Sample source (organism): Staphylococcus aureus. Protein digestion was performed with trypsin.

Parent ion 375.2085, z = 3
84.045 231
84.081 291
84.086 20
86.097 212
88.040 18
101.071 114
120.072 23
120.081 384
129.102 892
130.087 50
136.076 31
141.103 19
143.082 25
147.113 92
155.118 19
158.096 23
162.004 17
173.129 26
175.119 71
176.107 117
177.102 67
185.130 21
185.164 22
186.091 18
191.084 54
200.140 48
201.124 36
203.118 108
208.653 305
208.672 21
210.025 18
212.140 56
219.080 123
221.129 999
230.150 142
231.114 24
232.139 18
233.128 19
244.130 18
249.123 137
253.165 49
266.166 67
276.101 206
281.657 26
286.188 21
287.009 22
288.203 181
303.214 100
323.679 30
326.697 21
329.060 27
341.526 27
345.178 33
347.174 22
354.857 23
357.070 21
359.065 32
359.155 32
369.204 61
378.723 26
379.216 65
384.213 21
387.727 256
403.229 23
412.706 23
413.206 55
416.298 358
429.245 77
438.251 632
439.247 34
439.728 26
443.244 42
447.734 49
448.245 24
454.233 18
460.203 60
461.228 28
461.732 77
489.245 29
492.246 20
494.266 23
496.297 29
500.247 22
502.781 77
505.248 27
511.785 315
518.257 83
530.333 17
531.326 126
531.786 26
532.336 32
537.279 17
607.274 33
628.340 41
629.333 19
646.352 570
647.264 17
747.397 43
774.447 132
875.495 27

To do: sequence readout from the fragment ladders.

Given a precursor m/z of 375.2085 and a charge of 3+, the neutral mass equals 1122.604 Da.

y series, C-terminal end first, starting from the mass of water plus a proton (19.018):
y1 147.113: +128.095 = K
y2 303.214: +156.101 = R
y3 416.298: +113.084 = L/I
y4 531.326: +115.028 = D
y5 646.352: +115.026 = D
y6 774.447: +128.095 = K
y7 875.495: +101.048 = T
From the final y ion to the whole peptide (MH+): 248.12 = possibly F + T (order not shown)

What the steps support is {248.12}TKDDLRK; they leave the rest open. Read L as L or I.

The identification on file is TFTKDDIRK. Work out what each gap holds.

TF accounts for the 248.12 gap (calc. 248.116).
The whole peptide comes to 1122.603 Da, against 1122.604 measured.

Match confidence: 99%
Marked peaks:
* 147.113 = y1
* 303.214 = y2
* 416.298 = y3
* 208.653 = y3++
* 531.326 = y4
* 266.166 = y4++
* 646.352 = y5
* 323.679 = y5++
* 774.447 = y6
* 387.727 = y6++
* 875.495 = y7
* 438.251 = y7++
* 511.785 = y8++
* 341.526 = y8+++
* 249.123 = b2
* 129.102 = y1-H2O
* 130.087 = y1-NH3
* 286.188 = y2-NH3
* 200.140 = y3-NH3++
* 628.340 = y5-H2O
* 378.723 = y6-H2O++
* 379.216 = y6-NH3++
* 429.245 = y7-H2O++
* 502.781 = y8-H2O++
* 231.114 = b2-H2O
* 221.129 = a2
* 369.204 = parent-H2O+++
* 212.140 = int. TK-H2O
* 230.150 = int. TK
* 244.130 = int. KD
* 345.178 = int. TKD
* 359.155 = int. KDD
* 460.203 = int. TKDD
* 492.246 = int. FTKD
* 500.247 = int. DDIR
* 84.081 = K-NH3 immonium
* 86.097 = L/I immonium
* 88.040 = D immonium
* 120.081 = F immonium